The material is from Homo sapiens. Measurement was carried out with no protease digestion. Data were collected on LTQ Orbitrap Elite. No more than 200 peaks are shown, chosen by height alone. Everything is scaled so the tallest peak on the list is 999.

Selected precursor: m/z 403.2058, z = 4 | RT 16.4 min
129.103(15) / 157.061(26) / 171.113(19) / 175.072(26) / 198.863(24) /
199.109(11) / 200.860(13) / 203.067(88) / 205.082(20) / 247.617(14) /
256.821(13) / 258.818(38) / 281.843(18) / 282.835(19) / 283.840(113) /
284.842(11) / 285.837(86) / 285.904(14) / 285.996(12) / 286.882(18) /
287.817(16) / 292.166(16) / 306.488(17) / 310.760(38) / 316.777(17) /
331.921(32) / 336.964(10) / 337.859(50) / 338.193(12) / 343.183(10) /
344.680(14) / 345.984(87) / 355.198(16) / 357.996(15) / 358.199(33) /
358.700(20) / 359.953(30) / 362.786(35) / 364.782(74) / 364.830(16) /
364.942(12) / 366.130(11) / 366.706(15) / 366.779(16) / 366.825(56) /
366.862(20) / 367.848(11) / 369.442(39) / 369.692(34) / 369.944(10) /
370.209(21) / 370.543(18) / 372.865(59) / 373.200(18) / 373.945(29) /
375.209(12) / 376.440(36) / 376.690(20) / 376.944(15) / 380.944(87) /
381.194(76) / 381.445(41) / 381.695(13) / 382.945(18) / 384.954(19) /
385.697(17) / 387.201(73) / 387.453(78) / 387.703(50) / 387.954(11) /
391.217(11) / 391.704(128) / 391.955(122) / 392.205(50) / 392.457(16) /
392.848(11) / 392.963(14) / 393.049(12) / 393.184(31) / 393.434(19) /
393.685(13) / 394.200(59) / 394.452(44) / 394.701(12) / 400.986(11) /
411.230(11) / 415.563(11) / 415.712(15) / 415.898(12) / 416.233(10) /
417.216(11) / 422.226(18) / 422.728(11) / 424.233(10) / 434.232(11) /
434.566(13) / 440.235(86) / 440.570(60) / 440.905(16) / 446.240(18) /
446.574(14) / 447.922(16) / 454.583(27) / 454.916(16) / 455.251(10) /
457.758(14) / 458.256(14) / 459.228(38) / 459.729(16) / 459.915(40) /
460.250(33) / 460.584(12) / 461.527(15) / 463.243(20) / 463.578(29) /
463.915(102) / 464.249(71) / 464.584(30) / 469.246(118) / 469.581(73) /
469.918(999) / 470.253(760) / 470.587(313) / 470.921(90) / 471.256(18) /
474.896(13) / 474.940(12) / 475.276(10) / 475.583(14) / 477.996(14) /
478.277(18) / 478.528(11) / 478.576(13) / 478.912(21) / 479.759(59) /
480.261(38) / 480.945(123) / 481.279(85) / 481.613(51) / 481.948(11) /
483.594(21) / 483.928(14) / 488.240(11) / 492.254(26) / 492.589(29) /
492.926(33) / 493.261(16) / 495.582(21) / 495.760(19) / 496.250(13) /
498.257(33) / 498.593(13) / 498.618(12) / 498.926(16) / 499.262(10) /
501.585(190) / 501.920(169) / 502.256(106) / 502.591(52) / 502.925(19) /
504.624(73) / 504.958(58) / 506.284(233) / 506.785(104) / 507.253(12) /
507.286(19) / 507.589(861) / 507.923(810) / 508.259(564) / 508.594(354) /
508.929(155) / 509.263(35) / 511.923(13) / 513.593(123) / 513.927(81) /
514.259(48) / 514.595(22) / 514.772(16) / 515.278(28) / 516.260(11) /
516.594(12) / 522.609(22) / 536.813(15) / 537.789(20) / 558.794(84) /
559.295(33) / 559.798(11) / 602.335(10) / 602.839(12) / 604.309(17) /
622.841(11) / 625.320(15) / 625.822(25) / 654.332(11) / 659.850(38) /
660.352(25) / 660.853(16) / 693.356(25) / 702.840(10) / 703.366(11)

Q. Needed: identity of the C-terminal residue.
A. Alanine, A.

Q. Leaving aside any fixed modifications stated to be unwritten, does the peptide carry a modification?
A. Negative.

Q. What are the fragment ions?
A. 205.082 [y2]; 693.356 [y7]; 411.230 [y8^2]; 479.759 [y9^2]; 515.278 [y10^2]; 558.794 [y11^2]; 372.865 [y11^3]; 622.841 [y12^2]; 415.563 [y12^3]; 469.918 [y13^3]; 381.445 [y14^4]; 203.067 [b2]; 366.130 [b3]; 247.617 [b4^2]; 459.228 [b8^2]; 306.488 [b8^3]; 625.320 [b11^2]; 417.216 [b11^3]; 703.366 [b13^2]; 469.246 [b13^3]; 507.589 [b14^3]; 175.072 [a2]; 292.166 [internal YK]; 424.233 [internal KSAH]; 470.253 [internal HKGF]; 373.200 [y11^3+i]; 381.695 [y14^4+i]; 415.898 [y12^3+i]; 416.233 [y12^3+2i]; 459.729 [b8^2+i]; 469.581 [b13^3+i]; 471.256 [internal HKGF+i]; 480.261 [y9^2+i]; 507.923 [b14^3+i]; 508.259 [b14^3+2i]; 508.594 [b14^3+3i]; 559.295 [y11^2+i]; 559.798 [y11^2+2i]

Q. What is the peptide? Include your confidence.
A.
  SDYKSAHKGFKGVDA (almost certain, 98%)